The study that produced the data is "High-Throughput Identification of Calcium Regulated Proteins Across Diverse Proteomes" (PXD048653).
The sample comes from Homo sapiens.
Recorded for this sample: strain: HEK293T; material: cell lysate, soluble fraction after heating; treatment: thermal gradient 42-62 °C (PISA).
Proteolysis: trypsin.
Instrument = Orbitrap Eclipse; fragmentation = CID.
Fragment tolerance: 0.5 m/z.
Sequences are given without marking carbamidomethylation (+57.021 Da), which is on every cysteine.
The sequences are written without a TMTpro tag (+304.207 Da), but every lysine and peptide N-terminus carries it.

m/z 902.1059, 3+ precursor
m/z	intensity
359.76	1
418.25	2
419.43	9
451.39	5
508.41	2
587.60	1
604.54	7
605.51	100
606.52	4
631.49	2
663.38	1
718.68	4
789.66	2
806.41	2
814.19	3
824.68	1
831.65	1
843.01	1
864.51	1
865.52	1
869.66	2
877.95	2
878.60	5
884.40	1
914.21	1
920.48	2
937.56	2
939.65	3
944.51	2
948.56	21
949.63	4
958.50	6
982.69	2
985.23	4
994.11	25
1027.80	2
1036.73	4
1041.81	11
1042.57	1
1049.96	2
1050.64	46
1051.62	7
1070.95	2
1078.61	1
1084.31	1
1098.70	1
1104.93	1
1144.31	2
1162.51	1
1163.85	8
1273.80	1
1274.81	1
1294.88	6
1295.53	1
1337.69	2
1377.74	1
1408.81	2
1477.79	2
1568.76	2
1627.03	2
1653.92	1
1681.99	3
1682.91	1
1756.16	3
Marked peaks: y1+ +K 451.39, y3+ +PG 605.51, y4+ +I 718.68, b1+ +N 419.43, b9+ 1294.88, b10+ +N 1408.81, b11+ +W[+31.9898] 1627.03, b11++ 814.19, b12+ +E 1756.16, b12++ 878.60, b14++ +CA 994.11, b15++ +I 1050.64, b12-H2O++ 869.66, b14-H2O++ 985.23, b15-H2O++ 1041.81, y3+ M+1 606.52
Assignment: NPDGTMNLM[+15.9949]NW[+31.9898]ECAIPGK
Certainty: more likely than not, 80%
Next best: NPDGTM[+15.9949]NLMNW[+31.9898]ECAIPGK (less likely, 10%)
The fragments leave the site open.
Source protein: SUMO-conjugating enzyme UBC9 (UBE2I, P63279)
Location: 31-48
Organism: Homo sapiens